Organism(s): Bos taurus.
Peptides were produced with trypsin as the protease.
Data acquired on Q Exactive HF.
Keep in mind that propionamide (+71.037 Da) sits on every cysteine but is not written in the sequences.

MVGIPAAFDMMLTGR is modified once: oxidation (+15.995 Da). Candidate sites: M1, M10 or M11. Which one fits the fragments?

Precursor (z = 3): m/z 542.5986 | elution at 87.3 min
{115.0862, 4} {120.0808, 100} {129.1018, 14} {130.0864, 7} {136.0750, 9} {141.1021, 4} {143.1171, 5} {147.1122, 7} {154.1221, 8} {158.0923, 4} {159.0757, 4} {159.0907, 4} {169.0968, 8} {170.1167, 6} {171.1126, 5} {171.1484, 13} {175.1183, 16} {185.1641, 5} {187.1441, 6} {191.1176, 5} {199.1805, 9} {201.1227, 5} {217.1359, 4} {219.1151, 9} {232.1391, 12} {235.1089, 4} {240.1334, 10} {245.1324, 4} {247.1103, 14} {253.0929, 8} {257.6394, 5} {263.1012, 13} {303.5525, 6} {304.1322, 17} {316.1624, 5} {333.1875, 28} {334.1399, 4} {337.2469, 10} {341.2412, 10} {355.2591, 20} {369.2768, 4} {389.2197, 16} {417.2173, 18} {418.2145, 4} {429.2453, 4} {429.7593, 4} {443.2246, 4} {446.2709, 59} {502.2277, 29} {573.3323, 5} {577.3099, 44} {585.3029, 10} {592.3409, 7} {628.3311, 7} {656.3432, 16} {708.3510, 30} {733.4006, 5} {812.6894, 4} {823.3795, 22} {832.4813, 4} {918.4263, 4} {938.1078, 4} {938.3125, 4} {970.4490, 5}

It is M1, and not M10, that fits b4 at 417.2173, y6 at 708.3510 and y7 at 823.3795. The ion evidence from y5 at 577.3099, y6 at 708.3510 and y7 at 823.3795 matches a modified M1 and not a modification on M11. With the modification at M1, the peptide reads M(ox)VGIPAAFDMMLTGR.

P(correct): 0.99
Annotated peaks:
- 120.08: Imm-F
- 141.10: internal-PA-CO
- 143.12: internal-GI-CO
- 158.09: y1-NH3
- 159.08: internal-TG
- 169.10: internal-PA
- 171.11: internal-GI
- 175.12: y1
- 217.14: internal-ML-CO
- 219.12: a2
- 232.14: y2
- 235.11: internal-FD-CO
- 240.13: b3-CH4SO
- 245.13: internal-ML
- 247.11: b2
- 263.10: internal-FD
- 304.13: b3
- 316.16: y3-NH3
- 333.19: y3
- 334.14: internal-AFD
- 389.22: a4
- 417.22: b4
- 429.25: y4-NH3
- 446.27: y4
- 502.23: internal-PAAFD
- 577.31: y5
- 585.30: b6
- 592.34: b7-CH4SO
- 656.34: b7
- 708.35: y6
- 823.38: y7
- 918.43: b9
- 970.45: y8